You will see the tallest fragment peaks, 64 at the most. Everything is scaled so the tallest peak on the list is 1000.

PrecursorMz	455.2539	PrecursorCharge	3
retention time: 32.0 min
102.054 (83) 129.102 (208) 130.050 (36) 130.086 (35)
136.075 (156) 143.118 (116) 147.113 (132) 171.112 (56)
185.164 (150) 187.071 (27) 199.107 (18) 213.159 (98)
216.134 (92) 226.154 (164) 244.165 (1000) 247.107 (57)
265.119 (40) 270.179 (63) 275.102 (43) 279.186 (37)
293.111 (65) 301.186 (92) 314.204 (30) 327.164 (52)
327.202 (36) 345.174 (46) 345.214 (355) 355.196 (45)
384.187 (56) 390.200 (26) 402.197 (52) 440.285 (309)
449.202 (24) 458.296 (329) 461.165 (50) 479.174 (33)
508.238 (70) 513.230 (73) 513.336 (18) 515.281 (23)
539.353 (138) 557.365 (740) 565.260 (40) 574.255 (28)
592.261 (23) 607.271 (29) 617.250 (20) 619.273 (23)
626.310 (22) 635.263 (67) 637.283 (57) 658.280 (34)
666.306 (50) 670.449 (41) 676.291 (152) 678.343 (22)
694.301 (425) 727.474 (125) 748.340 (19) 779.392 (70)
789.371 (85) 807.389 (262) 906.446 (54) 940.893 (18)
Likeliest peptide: SKEYEGIVLTPK
Posterior probability: 0.99
PTMs: none
Precursor mass error: +0.3 ppm
Backbone bonds with an ion: 10 of 11
From protein: Vacuolar protein sorting-associated protein 35 (SMACR_01064, A0A8S8ZM29)
Taxon: Sordaria macrospora
Neutral mass: 1362.740 Da
Stretches of unproven order: S1-K2
Fragment annotation:
ion	m/z
y2	244.165
y5	557.365
b6	694.301
y3	345.214
y4	458.296
y4-H2O	440.285
b7	807.389
y1-H2O	129.102
y2-H2O	226.154
imm(Y)	136.075
b6-H2O	676.291
internal-IV-CO	185.164
y5-H2O	539.353
y1	147.113
y7	727.474
internal-GI-CO	143.118
internal-IV	213.159
b2	216.134
b7-H2O	789.371
imm(E)	102.054
a7	779.392
b4	508.238
internal-EY	293.111
y5-H2O++	270.179
b5	637.283
internal-GI	171.112
b8	906.446
b3-H2O	327.164
a6	666.306
b3	345.174
internal-EY-H2O	275.102
y6	670.449
internal-EY-CO	265.119
y5++	279.186
y3-H2O	327.202
y1-NH3	130.086
internal-EYEG	479.174
internal-EG	187.071
b5-H2O	619.273
b2-NH3	199.107

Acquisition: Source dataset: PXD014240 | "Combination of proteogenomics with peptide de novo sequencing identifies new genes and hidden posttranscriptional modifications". The sample originates from Sordaria macrospora. Conditions of this sample: strain: R19027 (wild type); genotype: wild type; genome: PRJNA391581; material: mycelium; time: 7 days; medium: BMM liquid medium; method: trypsin digestion, pH 8. The sample was digested using trypsin.